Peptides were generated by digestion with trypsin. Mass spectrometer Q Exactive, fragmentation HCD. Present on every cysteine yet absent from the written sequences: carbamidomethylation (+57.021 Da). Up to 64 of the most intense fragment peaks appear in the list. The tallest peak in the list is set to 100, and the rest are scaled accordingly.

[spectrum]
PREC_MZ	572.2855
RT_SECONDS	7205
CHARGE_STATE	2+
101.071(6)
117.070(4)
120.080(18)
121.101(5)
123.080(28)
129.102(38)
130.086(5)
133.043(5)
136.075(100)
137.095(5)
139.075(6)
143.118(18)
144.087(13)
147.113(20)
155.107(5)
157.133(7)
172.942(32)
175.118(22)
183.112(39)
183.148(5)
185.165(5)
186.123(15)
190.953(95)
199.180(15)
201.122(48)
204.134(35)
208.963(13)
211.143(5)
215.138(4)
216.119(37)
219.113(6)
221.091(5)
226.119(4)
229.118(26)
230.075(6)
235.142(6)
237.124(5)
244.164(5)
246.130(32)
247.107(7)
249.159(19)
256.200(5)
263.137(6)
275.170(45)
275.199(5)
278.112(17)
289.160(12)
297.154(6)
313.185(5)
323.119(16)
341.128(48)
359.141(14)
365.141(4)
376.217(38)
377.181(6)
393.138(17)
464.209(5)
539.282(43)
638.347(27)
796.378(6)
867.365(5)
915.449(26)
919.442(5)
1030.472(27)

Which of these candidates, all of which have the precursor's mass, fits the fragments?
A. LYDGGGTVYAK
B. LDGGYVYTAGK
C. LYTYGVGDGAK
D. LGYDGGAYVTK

B, which is LDGGYVYTAGK.

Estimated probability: 99%
Fragment matches:
y1-H2O: 129.10
y1-NH3: 130.09
immonium Y: 136.08
y1: 147.11
y2-H2O: 186.12
a2: 201.12
y2: 204.13
b2: 229.12
internal DGG: 230.08
y3: 275.17
internal GGY: 278.11
y4: 376.22
internal GGYV: 377.18
internal DGGY: 393.14
y5: 539.28
y6: 638.35
y9: 915.45
y10: 1030.47